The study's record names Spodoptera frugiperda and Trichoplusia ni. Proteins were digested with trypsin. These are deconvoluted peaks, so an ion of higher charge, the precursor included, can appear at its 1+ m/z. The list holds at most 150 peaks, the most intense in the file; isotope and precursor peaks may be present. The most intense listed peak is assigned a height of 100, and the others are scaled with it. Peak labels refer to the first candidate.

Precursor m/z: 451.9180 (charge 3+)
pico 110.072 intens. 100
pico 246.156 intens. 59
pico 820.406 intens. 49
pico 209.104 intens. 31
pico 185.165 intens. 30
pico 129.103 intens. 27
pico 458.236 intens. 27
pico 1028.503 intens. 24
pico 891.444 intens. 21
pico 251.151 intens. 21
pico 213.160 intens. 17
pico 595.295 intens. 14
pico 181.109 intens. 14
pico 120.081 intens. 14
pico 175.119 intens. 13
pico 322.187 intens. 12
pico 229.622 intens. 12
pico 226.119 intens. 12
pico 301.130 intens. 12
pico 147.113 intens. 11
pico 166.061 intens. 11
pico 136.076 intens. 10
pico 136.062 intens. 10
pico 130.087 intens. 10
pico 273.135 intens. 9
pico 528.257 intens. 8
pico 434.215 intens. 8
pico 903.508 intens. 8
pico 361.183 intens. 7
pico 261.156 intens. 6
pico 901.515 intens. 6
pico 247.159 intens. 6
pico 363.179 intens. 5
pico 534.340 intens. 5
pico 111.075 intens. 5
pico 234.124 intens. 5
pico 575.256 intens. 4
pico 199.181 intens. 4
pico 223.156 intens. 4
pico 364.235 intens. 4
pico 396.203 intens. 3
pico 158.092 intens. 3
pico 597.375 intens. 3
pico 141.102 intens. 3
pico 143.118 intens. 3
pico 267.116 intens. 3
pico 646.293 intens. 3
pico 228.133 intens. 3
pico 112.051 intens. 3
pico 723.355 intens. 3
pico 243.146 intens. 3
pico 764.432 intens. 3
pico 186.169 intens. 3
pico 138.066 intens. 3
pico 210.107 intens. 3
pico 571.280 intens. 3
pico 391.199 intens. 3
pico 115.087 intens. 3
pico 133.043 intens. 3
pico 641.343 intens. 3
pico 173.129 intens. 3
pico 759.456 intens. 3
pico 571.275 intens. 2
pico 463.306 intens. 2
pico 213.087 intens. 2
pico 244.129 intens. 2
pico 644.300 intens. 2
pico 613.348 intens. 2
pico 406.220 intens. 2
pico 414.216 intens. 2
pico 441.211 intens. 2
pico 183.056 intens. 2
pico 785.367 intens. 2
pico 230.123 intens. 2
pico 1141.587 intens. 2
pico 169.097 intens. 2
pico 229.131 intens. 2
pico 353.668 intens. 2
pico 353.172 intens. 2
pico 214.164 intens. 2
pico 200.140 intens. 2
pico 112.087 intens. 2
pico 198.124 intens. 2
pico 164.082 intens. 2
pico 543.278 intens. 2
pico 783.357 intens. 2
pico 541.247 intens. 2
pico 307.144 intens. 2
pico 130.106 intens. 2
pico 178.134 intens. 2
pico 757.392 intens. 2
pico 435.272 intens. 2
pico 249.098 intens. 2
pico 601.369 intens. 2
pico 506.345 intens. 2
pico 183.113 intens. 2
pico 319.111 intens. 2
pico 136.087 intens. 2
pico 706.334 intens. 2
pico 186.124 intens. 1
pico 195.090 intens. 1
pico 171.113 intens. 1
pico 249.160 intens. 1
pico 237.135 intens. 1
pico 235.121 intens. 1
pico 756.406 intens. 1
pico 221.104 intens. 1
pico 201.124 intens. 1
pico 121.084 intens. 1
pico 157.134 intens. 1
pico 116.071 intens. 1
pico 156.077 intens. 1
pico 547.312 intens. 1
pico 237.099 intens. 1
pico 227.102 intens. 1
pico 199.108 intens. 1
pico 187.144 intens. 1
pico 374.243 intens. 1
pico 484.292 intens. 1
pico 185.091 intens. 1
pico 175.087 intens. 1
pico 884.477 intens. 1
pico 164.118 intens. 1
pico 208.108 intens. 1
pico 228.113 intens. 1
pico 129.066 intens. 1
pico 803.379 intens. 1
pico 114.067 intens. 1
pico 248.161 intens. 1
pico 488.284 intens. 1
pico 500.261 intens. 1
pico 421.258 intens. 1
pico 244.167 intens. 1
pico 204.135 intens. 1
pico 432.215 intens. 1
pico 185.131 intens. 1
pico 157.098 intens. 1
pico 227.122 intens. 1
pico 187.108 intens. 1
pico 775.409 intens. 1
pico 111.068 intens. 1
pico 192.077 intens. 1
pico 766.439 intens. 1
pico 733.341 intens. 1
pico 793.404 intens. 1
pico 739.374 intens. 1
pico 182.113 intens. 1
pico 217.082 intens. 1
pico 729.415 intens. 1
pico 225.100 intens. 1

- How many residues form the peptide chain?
  The peptide has 12 residues.

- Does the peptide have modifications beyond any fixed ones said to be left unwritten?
  Modifications to report: none.

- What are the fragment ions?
  y1 (175.119), y2 (246.156), y3 (361.183), y4 (458.236), y4^2 (229.622), y5 (595.295), y6 (723.355), y7 (820.406), y8 (891.444), y9 (1028.503), y10 (1141.587), b2 (213.160), b4 (463.306), b5 (534.340), b7 (759.456), y1-NH3 (158.092), y2-NH3 (229.131), y4-NH3 (441.211), y6-NH3 (706.334), y6-H2O^2 (353.172), y6-NH3^2 (353.668), y7-NH3 (803.379), b9-H2O^2 (488.284), a2 (185.165), a5 (506.345), int(AP-CO) (141.102), int(AP) (169.097), int(HA-CO) (181.109), int(PD-CO) (185.091), int(PQ-CO) (198.124), int(HA) (209.104), int(PD) (213.087), int(IH-CO) (223.156), int(PQ) (226.119), int(HP) (235.121), int(IH) (251.151), int(IHA) (322.187), int(PQH) (363.179), int(LIH) (364.235), int(HAPQ) (434.215), int(LIHA) (435.272), int(PQHPD) (575.256), int(PQHPDA) (646.293), immonium H (110.072), immonium R-NH3 (112.087), immonium H M+1 (111.075), int(HA-CO) M+1 (182.113), a2 M+1 (186.169), int(HA) M+1 (210.107), b2 M+1 (214.164), int(PQ) M+1 (227.122), y4^2 M+1 (230.123), y2 M+1 (247.159), y2 M+2 (248.161)

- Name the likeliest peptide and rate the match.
  VLIHAPQHPDAR 99%

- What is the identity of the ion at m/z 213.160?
  The peak at m/z 213.160 belongs to b2, i.e. the first 2 residues (VL), charge 1+.

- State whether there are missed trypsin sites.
  No, none.